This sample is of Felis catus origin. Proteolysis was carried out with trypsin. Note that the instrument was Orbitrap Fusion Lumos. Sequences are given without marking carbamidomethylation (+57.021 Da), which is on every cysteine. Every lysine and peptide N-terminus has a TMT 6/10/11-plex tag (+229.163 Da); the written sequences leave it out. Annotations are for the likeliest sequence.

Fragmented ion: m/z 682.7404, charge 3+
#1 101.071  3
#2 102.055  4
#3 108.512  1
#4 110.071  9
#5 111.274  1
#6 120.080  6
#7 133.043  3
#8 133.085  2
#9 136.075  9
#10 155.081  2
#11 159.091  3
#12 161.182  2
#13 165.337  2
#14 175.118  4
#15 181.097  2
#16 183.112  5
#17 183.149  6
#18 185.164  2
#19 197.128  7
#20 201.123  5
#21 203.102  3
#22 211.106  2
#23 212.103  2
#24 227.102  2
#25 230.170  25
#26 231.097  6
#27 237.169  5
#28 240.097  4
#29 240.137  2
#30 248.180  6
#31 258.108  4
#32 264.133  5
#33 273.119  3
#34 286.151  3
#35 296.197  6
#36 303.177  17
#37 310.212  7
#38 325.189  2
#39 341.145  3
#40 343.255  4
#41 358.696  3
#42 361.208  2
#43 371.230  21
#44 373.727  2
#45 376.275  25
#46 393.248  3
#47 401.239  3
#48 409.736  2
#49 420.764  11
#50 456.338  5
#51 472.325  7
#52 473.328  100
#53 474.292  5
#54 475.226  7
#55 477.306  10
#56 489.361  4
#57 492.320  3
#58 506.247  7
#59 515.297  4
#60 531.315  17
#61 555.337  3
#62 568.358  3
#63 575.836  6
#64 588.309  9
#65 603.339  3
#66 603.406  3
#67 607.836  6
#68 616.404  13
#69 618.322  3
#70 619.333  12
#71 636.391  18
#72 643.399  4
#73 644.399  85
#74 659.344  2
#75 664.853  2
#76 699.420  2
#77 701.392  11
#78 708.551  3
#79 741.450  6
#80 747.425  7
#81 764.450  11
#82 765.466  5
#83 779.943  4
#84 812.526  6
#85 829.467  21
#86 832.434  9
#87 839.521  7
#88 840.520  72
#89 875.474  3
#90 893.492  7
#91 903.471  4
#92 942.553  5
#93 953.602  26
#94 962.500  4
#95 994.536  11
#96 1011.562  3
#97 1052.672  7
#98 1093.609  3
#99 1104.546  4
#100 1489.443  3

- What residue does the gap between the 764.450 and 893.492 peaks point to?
  Difference 129.042, in line with glutamate (E) (residue mass 129.043).

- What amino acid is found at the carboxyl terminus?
  Lysine [K].

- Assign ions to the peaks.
  376.275 y1+ +K | 473.328 y2+ +P | 237.169 y2++ | 636.391 y3+ +Y | 764.450 y4+ +Q | 893.492 y5+ +E | 994.536 y6+ +T | 1093.609 y7+ +V | 361.208 b1+ +M | 474.292 b2+ +L | 531.315 b3+ +G | 644.399 b4+ +I | 741.450 b5+ +P | 840.520 b6+ +V | 953.602 b7+ +I | 1052.672 b8+ +V | 747.425 y4-NH3+ | 875.474 y5-H2O+ | 616.404 a4+ | 812.526 a6+ | 183.112 VT-H2O internal | 197.128 PV internal | 201.123 VT internal | 203.102 TE-CO internal | 231.097 TE internal | 240.097 EQ-H2O internal | 258.108 EQ internal | 310.212 IPV internal | 101.071 immonium Q | 102.055 immonium E | 136.075 immonium Y | 230.170 cleaved tag

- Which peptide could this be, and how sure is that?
  1) MLGIPVIVTEQYPK: secure, 99%

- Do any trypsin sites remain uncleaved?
  No, none.

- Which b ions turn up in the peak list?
  b1, b2, b3, b4, b5, b6, b7 and b8.

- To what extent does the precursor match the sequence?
  Error -0.3 ppm vs. calculated m/z 682.7406.